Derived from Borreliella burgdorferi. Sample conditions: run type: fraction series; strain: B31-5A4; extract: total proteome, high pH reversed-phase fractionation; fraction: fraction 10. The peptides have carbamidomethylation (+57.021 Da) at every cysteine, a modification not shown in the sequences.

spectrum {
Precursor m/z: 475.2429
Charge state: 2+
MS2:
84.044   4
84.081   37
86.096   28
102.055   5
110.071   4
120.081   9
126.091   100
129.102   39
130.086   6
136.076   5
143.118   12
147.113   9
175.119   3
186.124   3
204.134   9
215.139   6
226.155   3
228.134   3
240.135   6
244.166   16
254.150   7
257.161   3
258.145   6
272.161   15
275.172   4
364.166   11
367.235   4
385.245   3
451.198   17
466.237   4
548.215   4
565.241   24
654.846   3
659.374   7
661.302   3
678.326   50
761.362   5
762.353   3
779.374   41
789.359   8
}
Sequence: [+42.0106]-KTLNSCGK (99%)
PTMs: acetylation on the N-terminus | Mass error: +1.5 ppm | Precursor neutral mass: 948.471 Da | Residues whose order the peaks leave open: none
Labelled peaks:
147.113  y1
204.134  y2
364.166  y3
451.198  y4
565.241  y5
678.326  y6
779.374  y7
272.161  b2
385.245  b3
129.102  y1-H2O
130.086  y1-NH3
186.124  y2-H2O
548.215  y5-NH3
661.302  y6-NH3
761.362  y7-H2O
762.353  y7-NH3
254.150  b2-H2O
367.235  b3-H2O
143.118  a1
244.166  a2
466.237  precursor-H2O++
215.139  TL internal
228.134  LN internal
84.081  Imm-K-NH3
86.096  Imm-L/I